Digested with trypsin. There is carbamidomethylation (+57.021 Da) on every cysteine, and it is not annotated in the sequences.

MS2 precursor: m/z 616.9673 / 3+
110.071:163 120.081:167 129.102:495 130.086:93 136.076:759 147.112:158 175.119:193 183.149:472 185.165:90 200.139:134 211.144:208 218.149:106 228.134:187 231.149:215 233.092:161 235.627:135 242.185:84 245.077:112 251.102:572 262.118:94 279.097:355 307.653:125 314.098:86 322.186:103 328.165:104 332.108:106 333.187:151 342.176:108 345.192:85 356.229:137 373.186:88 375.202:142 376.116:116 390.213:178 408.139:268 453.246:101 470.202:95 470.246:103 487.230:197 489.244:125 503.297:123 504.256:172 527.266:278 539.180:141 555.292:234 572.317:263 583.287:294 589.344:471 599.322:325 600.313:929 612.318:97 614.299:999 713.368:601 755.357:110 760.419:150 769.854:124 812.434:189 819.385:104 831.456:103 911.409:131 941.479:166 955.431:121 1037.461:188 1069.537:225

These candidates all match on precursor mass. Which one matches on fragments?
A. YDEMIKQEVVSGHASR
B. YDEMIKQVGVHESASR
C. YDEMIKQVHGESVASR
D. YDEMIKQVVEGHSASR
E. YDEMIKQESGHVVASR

Final answer: A, YDEMIKQEVVSGHASR.

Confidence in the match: high
Assigned peaks: 175.119 = y(1) +R; 333.187 = y(3) +AS; 470.246 = y(4) +H; 235.627 = y(4)^2; 527.266 = y(5) +G; 614.299 = y(6) +S; 307.653 = y(6)^2; 713.368 = y(7) +V; 812.434 = y(8) +V; 941.479 = y(9) +E; 1069.537 = y(10) +Q; 599.322 = y(11)^2 +K; 279.097 = b(2) +YD; 408.139 = b(3) +E; 539.180 = b(4) +M; 1037.461 = b(8); 251.102 = a(2); 242.185 = int. IK; 245.077 = int. DE; 376.116 = int. DEM; 110.071 = imm(H); 136.076 = imm(Y)